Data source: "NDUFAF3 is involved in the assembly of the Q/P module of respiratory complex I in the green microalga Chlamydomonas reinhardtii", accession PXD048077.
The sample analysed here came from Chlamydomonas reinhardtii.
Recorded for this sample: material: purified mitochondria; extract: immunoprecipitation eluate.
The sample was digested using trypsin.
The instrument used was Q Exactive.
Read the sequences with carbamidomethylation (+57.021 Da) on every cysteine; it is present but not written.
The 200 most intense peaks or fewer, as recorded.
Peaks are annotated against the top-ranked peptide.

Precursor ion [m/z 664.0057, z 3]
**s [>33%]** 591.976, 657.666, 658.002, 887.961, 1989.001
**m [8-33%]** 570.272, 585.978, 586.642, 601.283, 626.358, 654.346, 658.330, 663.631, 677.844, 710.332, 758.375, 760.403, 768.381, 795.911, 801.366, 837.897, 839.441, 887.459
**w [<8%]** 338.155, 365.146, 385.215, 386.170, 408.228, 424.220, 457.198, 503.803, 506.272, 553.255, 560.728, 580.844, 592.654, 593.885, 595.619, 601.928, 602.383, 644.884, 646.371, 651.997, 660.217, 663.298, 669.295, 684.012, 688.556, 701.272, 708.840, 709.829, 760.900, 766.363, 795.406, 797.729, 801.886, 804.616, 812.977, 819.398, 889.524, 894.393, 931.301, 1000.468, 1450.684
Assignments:
ion	m/z
y8++	503.803
y10++	580.844
b7	701.272
y13++	760.403
y13++ M+1	760.900
y14++	795.911
y15++	839.441
y16++	887.961
b14-H2O	1450.684
ID: QSPSADDQ(deam)PGRLQSYVLK
Certainty: likely, 70%
Competing matches: something else - unlikely, 30%
Observed mass: 1988.995 Da